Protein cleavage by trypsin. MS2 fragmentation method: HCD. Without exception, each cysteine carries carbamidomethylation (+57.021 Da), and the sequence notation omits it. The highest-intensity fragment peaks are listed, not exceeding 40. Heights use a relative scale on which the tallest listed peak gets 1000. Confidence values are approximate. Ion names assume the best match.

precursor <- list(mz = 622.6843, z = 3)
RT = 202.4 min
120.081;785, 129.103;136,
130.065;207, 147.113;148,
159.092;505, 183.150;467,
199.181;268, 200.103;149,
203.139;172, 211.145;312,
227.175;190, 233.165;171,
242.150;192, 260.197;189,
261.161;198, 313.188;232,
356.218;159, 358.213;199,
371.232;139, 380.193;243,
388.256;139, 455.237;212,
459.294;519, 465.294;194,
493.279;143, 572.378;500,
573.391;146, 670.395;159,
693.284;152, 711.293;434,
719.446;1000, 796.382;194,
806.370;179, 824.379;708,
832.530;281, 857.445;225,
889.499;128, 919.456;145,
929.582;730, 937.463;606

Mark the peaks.
- 147.113: y1 +K
- 260.197: y2 +L
- 388.256: y3 +Q
- 459.294: y4 +A
- 572.378: y5 +L
- 719.446: y6 +F
- 832.530: y7 +L
- 929.582: y8 +P
- 465.294: y8++
- 711.293: b6
- 824.379: b7 +L
- 937.463: b8 +L
- 129.103: y1-H2O
- 371.232: y3-NH3
- 693.284: b6-H2O
- 806.370: b7-H2O
- 919.456: b8-H2O
- 796.382: a7
- 183.150: int. LP-CO
- 199.181: int. LL-CO
- 200.103: int. AQ
- 211.145: int. LP
- 227.175: int. LL
- 233.165: int. LF-CO
- 242.150: int. QL
- 261.161: int. LF
- 313.188: int. LAQ
- 358.213: int. PLF
- 380.193: int. IEH
- 493.279: int. IEHL
- 670.395: int. PLFLAQ
- 120.081: immonium F

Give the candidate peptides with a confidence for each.
DN[Deamidated]TIEHLLPLFLAQLK [99%]

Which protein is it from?
Serine/threonine-protein phosphatase 2A 65 kDa regulatory subunit A alpha isoform (PPP2R1A, P30153), residues 359 to 374.

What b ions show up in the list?
b6, b7 and b8.